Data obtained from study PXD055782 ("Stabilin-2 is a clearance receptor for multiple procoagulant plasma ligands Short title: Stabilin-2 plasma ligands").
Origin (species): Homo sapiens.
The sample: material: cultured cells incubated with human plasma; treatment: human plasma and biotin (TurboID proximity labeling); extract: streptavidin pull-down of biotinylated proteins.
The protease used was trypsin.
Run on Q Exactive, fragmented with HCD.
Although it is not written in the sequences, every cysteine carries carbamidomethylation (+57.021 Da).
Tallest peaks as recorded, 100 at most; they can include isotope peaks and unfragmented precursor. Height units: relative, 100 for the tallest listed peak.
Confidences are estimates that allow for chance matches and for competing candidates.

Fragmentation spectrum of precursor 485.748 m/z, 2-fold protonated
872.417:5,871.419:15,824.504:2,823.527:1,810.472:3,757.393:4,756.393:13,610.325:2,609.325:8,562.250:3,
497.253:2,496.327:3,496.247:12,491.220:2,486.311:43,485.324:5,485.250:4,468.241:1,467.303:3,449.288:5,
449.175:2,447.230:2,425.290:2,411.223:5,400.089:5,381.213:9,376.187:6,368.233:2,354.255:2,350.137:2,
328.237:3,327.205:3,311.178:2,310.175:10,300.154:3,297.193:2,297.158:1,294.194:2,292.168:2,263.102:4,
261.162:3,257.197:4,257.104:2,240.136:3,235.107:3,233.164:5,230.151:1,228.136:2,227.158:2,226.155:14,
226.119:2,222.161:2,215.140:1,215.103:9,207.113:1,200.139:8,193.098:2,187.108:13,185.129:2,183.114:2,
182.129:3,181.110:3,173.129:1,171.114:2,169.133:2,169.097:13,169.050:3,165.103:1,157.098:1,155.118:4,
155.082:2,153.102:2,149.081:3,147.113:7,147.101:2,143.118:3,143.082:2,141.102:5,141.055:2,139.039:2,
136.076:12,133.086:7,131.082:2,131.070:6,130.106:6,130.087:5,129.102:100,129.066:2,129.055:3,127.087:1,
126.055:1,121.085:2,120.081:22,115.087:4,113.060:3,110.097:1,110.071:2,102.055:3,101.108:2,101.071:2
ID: VDFIDAYK
Posterior probability: 99%
Molecular formula: C46H67N9O14; Monoisotopic mass: 969.4807 Da; Explained intensity: 48%; Bond coverage: 6 of 7; Protein match: Tetratricopeptide repeat protein 13 (TTC13, Q8NBP0); Location: 314-321; Protein's organism: Homo sapiens; Neutral mass: 969.481 Da
Peaks accounted for: {"147.113": "y1", "310.175": "y2", "381.213": "y3", "609.325": "y5", "756.393": "y6", "871.419": "y7", "215.103": "b2", "129.102": "y1-H2O", "130.087": "y1-NH3", "292.168": "y2-H2O", "187.108": "a2", "300.154": "int(IDA)", "350.137": "int(DAY)", "376.187": "int(DFI)", "101.108": "immonium K", "120.081": "immonium F", "136.076": "immonium Y", "121.085": "immonium F isotope", "130.106": "y1-H2O isotope", "311.178": "y2 isotope", "610.325": "y5 isotope", "757.393": "y6 isotope", "872.417": "y7 isotope"}